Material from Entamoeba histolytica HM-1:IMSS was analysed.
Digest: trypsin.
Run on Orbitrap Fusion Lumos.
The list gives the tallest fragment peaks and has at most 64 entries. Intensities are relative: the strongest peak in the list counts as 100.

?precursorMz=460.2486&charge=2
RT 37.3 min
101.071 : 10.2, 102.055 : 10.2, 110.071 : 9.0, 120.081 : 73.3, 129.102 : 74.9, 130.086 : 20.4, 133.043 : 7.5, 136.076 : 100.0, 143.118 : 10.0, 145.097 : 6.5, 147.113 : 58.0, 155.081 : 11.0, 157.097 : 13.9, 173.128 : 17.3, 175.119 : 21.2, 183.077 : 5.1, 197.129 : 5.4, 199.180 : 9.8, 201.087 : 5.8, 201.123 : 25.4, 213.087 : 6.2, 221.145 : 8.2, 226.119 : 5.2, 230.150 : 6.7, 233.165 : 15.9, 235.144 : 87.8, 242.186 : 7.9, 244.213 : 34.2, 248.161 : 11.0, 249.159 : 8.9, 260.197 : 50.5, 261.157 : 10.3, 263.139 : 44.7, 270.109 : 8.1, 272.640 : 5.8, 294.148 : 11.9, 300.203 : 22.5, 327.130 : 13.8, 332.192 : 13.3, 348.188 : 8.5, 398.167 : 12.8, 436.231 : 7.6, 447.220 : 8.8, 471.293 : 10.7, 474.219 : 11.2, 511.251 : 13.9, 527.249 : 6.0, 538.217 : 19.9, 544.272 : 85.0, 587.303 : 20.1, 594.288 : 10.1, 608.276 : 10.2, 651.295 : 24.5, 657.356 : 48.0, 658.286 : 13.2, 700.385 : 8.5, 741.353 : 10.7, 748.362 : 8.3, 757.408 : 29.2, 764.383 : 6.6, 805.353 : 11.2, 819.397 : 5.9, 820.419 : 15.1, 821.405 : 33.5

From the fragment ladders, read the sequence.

The precursor's neutral mass is 918.483 Da, given m/z 460.2486 and charge 2+.

From the C-terminus, the y series, with water plus one proton (19.018) as its origin:
y1 147.113: +128.095 = K
y3 332.192: +185.079 = tentatively A + N, or G + Q, order unknown
y4 447.220: +115.028 = D
y5 544.272: +97.052 = P
y6 657.356: +113.084 = L/I
y7 820.419: +163.063 = Y
End of the y ladder to MH+: 99.07 = V

Putting the steps together: VYLPD[185.079]K. This is not a full sequence. Mass does not tell L from I, so L stands for either.

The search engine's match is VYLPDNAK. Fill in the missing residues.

- NA: calculated 185.080, observed 185.079
Its calculated mass is 918.481 Da, and the precursor gives 918.483.

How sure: 0.99
Interpreted peaks: 147.11: y_1; 332.19: y_3; 447.22: y_4; 544.27: y_5; 272.64: y_5++; 657.36: y_6; 820.42: y_7; 263.14: b_2; 129.10: y_1-H2O; 130.09: y_1-NH3; 201.12: y_2-NH3; 527.25: y_5-NH3; 235.14: a_2; 327.13: internal-PDN; 398.17: internal-PDNA; 136.08: imm(Y)